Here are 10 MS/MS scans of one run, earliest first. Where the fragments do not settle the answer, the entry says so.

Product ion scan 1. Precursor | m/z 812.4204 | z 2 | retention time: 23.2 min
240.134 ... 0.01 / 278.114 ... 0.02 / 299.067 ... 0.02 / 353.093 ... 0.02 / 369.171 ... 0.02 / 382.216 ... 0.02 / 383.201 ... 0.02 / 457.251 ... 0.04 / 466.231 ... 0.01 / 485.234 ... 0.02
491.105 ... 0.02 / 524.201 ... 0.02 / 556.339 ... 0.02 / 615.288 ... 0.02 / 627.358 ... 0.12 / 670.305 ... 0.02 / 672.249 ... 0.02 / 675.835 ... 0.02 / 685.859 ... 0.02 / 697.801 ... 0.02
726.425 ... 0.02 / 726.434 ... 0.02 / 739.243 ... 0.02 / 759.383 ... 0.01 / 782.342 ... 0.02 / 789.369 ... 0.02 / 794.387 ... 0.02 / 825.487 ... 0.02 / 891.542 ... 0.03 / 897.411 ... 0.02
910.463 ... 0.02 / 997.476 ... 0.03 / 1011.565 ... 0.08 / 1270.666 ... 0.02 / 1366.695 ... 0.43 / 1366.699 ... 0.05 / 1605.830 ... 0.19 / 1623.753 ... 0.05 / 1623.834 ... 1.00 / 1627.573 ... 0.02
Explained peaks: 457.25 = y5, 627.36 = y7 +AV, 726.43 = y8 +V, 825.49 = y9 +V, 1011.57 = y11 +GE, 1366.70 = y14 +PQ[Deamidated]E, 670.31 = b6, 997.48 = b9 +EVV, 383.20 = y4-NH3, 240.13 = b2-H2O, 466.23 = b4-H2O, 1623.83 = prec
Hits:
* EKPQ[Deamidated]EGEVVAVGPGAR (prob. 0.90)
PTMs: deamidation on Q4 | Monoisotopic mass: 1622.8264 Da | Precursor mass error: -0.1 ppm | Protein: Co-chaperonin GroES (groES, B8H164) | Location: 33-48 | Organism: Caulobacter vibrioides | Order not shown by the fragments: E1-K2, P3-E5, A10-V11, G12-R16

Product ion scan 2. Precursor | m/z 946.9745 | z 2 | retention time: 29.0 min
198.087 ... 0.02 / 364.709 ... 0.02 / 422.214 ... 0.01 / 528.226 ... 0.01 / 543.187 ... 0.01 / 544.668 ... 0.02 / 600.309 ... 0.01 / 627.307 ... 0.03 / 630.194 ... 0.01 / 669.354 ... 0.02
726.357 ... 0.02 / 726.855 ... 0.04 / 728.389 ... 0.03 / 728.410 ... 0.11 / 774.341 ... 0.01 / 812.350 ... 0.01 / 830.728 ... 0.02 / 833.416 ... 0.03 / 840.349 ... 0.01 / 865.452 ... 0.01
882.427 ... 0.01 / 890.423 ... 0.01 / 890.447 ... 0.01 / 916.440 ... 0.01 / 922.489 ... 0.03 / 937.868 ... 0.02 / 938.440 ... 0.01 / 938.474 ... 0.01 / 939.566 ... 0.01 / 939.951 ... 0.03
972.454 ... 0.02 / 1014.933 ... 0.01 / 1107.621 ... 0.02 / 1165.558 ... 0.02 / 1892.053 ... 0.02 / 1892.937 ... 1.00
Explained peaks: 728.41 = y8, 865.45 = y9 +H, 922.49 = y10 +G, 669.35 = y14 2+, 726.36 = y16 2+ +GG, 833.42 = y18 2+ +VN[Deamidated], 890.42 = y19 2+ +N, 627.31 = b7, 1165.56 = b12, 938.47 = prec-NH3 2+, 1892.94 = prec
Hits:
* LNVN[Deamidated]GGAC[Carbamidomethyl]ALGHPIGASGAR (prob. 0.85)
PTMs: deamidation on N4 and carbamidomethylation on C8 | Monoisotopic mass: 1891.9323 Da | Precursor mass error: +1.1 ppm | Protein: Acetyl-CoA acetyltransferase (CCNA_00938, A0A0H3C4Z7) | Location: 340-359 | Organism: Caulobacter vibrioides | Order not shown by the fragments: V3-N4, C8-L10, P13-R20

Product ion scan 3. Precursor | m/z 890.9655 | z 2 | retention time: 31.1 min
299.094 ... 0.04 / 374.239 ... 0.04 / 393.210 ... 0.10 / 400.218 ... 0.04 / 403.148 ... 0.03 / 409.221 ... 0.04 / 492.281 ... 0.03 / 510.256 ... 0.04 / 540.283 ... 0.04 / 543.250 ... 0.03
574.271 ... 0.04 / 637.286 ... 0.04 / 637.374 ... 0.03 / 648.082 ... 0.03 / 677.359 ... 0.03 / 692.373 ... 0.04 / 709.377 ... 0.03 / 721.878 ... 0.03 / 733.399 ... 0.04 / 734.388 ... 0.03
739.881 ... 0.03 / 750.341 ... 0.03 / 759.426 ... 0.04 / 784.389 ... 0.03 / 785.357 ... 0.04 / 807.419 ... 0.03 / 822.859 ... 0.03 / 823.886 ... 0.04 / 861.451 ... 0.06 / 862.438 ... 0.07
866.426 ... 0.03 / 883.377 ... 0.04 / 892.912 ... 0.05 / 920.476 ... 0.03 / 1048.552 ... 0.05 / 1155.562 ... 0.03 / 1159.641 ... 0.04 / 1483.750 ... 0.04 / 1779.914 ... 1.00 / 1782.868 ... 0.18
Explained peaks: 409.22 = y3 +AYR, 733.40 = y6 +PQV, 861.45 = y8 +GA, 393.21 = b3 +TYK, 492.28 = b4 +V, 692.37 = b6 +EA, 920.48 = b8 +N[Deamidated]I
Hits:
* TYKVEAN[Deamidated]IGAPQVAYR (prob. 0.35)
* TYKVEANIGAPQVAYR isolated at M+1 (prob. 0.15)

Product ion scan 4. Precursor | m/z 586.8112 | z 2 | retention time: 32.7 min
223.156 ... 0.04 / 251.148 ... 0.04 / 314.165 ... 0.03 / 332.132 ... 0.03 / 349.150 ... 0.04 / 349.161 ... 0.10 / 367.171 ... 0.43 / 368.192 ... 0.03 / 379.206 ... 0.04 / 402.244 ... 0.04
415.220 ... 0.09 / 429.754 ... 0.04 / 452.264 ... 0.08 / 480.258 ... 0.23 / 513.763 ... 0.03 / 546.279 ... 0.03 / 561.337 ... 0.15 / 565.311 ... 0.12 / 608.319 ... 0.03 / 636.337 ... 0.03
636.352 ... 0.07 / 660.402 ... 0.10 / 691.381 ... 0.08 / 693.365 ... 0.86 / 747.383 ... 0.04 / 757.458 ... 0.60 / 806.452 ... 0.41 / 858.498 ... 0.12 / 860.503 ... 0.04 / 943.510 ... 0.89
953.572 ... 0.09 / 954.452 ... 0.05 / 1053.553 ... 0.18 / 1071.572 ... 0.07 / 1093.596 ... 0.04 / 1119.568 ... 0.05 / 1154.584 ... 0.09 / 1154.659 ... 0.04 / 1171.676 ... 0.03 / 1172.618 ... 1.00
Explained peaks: 402.24 = y3 +QVR, 565.31 = y4 +Y, 636.35 = y5 +A, 693.37 = y6 +G, 806.45 = y7 +I, 943.51 = y8 +H, 1071.57 = y9 +Q, 367.17 = b3 +TQH, 480.26 = b4 +I, 608.32 = b6 +GA, 349.16 = b3-H2O, 452.26 = a4, 1172.62 = prec, 223.16 = HI-CO internal, 251.15 = HI internal, 379.21 = QHI internal
Hits:
* TQHIGAYQVR (prob. 0.99)
PTMs: none | Monoisotopic mass: 1171.6098 Da | Precursor mass error: -1.7 ppm | Protein: Translation initiation factor IF-2 (infB, Q9AC25) | Location: 541-550 | Organism: Caulobacter vibrioides | Order not shown by the fragments: Q8-R10

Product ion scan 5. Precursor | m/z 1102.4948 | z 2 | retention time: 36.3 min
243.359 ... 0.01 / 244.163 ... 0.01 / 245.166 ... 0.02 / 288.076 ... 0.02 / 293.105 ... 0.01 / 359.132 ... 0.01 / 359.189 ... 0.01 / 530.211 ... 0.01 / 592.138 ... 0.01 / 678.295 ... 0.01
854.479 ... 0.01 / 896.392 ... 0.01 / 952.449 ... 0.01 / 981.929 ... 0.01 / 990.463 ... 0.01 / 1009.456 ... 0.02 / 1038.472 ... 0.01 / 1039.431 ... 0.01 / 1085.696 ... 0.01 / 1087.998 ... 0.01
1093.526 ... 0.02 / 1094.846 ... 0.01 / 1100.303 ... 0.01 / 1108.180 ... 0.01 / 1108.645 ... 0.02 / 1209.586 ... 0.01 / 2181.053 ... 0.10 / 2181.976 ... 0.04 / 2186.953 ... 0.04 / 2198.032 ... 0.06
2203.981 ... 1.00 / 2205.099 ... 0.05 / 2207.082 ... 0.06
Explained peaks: 244.16 = y2 +PK, 359.19 = y3 +D, 1009.46 = y17 2+, 530.21 = b5, 2203.98 = prec
Hits:
* EGN[Deamidated]DLYHEMIESNVNVDPK (prob. 0.30)
* EGNDLYHEMIESN[Deamidated]VNVDPK (prob. 0.05)

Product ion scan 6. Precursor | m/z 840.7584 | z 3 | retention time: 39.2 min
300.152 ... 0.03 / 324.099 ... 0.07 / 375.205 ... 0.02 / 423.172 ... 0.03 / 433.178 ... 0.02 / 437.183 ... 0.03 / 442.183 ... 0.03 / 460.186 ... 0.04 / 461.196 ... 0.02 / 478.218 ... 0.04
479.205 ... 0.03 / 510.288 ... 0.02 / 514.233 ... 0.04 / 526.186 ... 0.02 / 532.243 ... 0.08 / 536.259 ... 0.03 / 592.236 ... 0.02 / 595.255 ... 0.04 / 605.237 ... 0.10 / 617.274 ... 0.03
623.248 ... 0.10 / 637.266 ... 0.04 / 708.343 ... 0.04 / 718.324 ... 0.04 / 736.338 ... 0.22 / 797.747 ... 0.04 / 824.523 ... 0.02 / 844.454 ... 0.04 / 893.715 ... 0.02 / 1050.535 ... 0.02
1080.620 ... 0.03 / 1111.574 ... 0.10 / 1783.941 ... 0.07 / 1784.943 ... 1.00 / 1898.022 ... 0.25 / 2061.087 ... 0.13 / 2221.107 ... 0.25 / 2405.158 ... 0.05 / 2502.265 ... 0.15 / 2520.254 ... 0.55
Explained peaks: 1080.62 = y9, 844.45 = y15 2+, 1784.94 = y16 +P, 1898.02 = y17 +I, 2061.09 = y18 +Y, 2221.11 = y19 +C[Carbamidomethyl], 797.75 = y21 3+ +AV, 300.15 = b3 +EAV, 460.19 = b4 +C[Carbamidomethyl], 623.25 = b5 +Y, 736.34 = b6 +I, 442.18 = b4-H2O, 605.24 = b5-H2O, 718.32 = b6-H2O, 595.26 = a5, 708.34 = a6, 2520.25 = prec, 324.10 = C[Carbamidomethyl]Y internal, 423.17 = VC[Carbamidomethyl]Y internal, 437.18 = C[Carbamidomethyl]YI internal
Hits:
* EAVC[Carbamidomethyl]YIPGEGHNLQEHSVVLIR (prob. 0.90)
PTMs: carbamidomethylation on C4 | Monoisotopic mass: 2519.2591 Da | Precursor mass error: -2.3 ppm | Protein: Small ribosomal subunit protein uS12 (rpsL, B8H416) | Location: 62-83 | Organism: Caulobacter vibrioides | Order not shown by the fragments: A2-V3, G8-L13, Q14-R22

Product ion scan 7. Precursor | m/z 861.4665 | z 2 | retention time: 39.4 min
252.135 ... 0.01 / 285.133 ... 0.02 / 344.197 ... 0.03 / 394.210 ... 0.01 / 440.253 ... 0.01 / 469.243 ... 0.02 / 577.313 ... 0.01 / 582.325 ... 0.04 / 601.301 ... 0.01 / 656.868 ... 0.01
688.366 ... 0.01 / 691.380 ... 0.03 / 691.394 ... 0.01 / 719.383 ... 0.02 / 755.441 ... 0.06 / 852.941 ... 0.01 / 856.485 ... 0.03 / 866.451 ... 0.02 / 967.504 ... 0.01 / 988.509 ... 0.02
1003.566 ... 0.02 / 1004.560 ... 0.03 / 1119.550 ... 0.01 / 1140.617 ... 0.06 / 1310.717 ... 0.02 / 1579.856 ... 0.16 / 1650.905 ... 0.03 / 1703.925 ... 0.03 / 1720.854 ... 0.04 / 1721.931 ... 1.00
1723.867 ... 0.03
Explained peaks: 755.44 = y6, 856.49 = y7 +T, 1003.57 = y8 +F, 1140.62 = y9 +H, 1310.72 = y11 +GL, 691.38 = y12 2+ +A, 1579.86 = y14 +PT, 1650.91 = y15 +A, 469.24 = b6, 582.33 = b7 +L, 719.38 = b8 +H, 866.45 = b9 +F, 967.50 = b10 +T, 394.21 = b5-H2O, 852.94 = prec-NH3 2+, 1721.93 = prec, 440.25 = TPQL internal, 577.31 = PTAGLH internal
Hits:
* AAPTAGLHFTPQLLER (prob. 0.99)
PTMs: none | Monoisotopic mass: 1720.9261 Da | Precursor mass error: -4.4 ppm | Protein: S-adenosylmethionine:tRNA ribosyltransferase-isomerase (queA, B8GVF3) | Location: 196-211 | Organism: Caulobacter vibrioides | Order not shown by the fragments: P3-T4, P11-R16

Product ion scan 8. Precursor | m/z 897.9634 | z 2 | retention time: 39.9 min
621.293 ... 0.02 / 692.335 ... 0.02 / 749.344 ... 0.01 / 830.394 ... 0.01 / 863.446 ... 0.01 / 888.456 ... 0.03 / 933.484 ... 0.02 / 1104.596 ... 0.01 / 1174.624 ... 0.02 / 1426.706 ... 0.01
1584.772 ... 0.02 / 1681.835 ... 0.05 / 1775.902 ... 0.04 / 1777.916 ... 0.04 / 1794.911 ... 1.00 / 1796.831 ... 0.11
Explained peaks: 1174.62 = y11, 1426.71 = y13 +DH, 1584.77 = y15 +GT, 1681.84 = y16 +P, 621.29 = b6, 692.34 = b7 +A, 749.34 = b8 +G, 933.48 = b10 +IA, 1794.91 = prec
Hits:
* LPGTDHAGIATQMVVER (prob. 0.90)
PTMs: none | Monoisotopic mass: 1793.9094 Da | Precursor mass error: +1.6 ppm | Protein: Valine--tRNA ligase (valS, Q9A8N3) | Location: 77-93 | Organism: Caulobacter vibrioides | Order not shown by the fragments: G3-T4, D5-H6, I9-A10, T11-R17

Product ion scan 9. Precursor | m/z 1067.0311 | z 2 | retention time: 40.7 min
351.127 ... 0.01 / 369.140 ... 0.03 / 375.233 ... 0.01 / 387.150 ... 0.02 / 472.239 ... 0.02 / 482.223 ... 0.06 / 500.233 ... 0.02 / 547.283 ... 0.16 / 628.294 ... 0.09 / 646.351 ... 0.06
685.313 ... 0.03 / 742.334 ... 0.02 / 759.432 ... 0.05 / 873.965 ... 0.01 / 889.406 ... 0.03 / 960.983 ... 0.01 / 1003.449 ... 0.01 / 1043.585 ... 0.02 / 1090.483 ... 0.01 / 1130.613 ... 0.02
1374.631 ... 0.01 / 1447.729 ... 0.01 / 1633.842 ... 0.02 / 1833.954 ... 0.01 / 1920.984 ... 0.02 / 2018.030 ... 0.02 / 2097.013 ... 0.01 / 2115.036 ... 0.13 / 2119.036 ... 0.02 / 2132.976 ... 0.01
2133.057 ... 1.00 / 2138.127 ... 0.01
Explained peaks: 375.23 = y3 +ISR, 547.28 = y5 +GD, 646.35 = y6 +V, 759.43 = y7 +L, 1043.59 = y10 +GNL, 1130.61 = y11 +S, 1633.84 = y16, 873.97 = y17 2+ +I, 1833.95 = y18 +S, 1920.98 = y19 +S, 960.98 = y19 2+, 2018.03 = y20 +P, 387.15 = b4, 500.23 = b5 +I, 628.29 = b6 +Q, 685.31 = b7 +G, 742.33 = b8 +G, 889.41 = b9 +F, 1003.45 = b10 +N, 1090.48 = b11 +S, 1374.63 = b14 +GNL, 369.14 = b4-H2O, 482.22 = b5-H2O, 472.24 = a5, 2133.06 = prec
Hits:
* DPSSIQGGFNSGNLLVGDISR (prob. 0.99)
PTMs: none | Monoisotopic mass: 2132.0498 Da | Precursor mass error: -1.0 ppm | Protein: Vitamin B12 receptor (CCNA_01826, A0A0H3C7I0) | Location: 123-143 | Organism: Caulobacter vibrioides | Order not shown by the fragments: G12-L14, G17-D18, I19-R21

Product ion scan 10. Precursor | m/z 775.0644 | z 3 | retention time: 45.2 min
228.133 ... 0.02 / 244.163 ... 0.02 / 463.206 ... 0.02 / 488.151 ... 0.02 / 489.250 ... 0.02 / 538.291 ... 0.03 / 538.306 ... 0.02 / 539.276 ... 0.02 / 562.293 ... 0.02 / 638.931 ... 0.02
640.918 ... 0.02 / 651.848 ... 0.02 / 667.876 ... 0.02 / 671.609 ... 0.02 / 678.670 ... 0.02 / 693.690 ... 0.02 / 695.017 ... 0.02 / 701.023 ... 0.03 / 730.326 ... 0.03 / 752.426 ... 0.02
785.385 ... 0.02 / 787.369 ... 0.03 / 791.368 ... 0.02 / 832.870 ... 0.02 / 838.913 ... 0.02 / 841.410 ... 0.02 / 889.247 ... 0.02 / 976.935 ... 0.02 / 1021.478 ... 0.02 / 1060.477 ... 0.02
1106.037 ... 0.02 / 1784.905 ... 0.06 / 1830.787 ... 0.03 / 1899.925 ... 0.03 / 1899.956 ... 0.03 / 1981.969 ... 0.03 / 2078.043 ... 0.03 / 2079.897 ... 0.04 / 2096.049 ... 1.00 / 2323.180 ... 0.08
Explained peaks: 244.16 = y2 +PK, 562.29 = y5 +FGN, 791.37 = y7 +DN, 1021.48 = y9 +MV, 730.33 = y13 2+, 1784.91 = y16 +LVI, 1899.93 = y17 +D, 2096.05 = y19 +PV, 228.13 = b2 +LN, 539.28 = b5 +PVD, 651.85 = b12 2+, 1981.97 = y18-NH3, 2078.04 = y19-H2O
Hits:
* LNPVDLVIDHSVMVDNFGNPK (prob. 0.90)
PTMs: none | Monoisotopic mass: 2322.1678 Da | Precursor mass error: +1.5 ppm | Protein: Aconitate hydratase (acnA, A0A0H3CE29) | Location: 122-142 | Organism: Caulobacter vibrioides | Order not shown by the fragments: L1-N2, P3-V4, L6-I8, D9-V12, M13-V14, D15-N16, F17-N19, P20-K21

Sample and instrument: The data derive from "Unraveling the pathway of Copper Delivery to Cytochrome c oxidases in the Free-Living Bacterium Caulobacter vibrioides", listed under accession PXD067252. Source species: Caulobacter vibrioides NA1000. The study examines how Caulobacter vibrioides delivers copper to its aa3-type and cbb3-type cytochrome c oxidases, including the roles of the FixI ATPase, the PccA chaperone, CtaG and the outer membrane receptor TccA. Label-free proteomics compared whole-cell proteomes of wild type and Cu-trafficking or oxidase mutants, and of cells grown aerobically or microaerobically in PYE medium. Sample details: strain: NA1000; material: whole cells. Enzymatic digestion was performed using trypsin. The data come from timsTOF Pro.